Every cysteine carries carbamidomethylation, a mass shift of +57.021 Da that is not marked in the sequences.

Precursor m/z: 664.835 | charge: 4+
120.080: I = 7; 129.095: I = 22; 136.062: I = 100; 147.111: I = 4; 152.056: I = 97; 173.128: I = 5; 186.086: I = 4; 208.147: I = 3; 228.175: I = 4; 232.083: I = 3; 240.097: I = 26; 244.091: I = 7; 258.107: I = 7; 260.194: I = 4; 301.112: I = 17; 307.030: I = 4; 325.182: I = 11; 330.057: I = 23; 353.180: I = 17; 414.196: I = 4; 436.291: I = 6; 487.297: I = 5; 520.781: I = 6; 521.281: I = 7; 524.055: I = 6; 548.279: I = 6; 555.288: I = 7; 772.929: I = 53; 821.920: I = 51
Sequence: EQLVDQGIMPPLKS[+79.9663]PAAFHEQIK (90%)
PTMs: phosphorylation on S14
Formula: C116H187N30O37PS
Calculated monoisotopic mass: 2655.3132 Da
Intensity explained: 43%
Bonds covered: 5 of 22
From protein: Myocardin-related transcription factor B (MRTFB, Q9ULH7)
Location: 53-75
Species: Homo sapiens
Order not shown by the fragments: E1-Q2, L3-M9, P10-S14, P15-Q21
Interpreted peaks: 120.080 immonium F, 147.111 y1+, 240.097 b2-H2O+, 258.107 b2+, 260.194 y2+, 301.112 internal DQG, 353.180 b3-H2O+, 414.196 internal DQGI, 436.291 internal PPLK, 520.781 y9++, 521.281 y9++ iso1, 548.279 y14+++, 555.288 y10-H3PO4++, 772.929 y14-H3PO4++, 821.920 y14++

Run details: Sample from Homo sapiens. Proteins were proteolysed with trypsin. Run on Q Exactive Plus.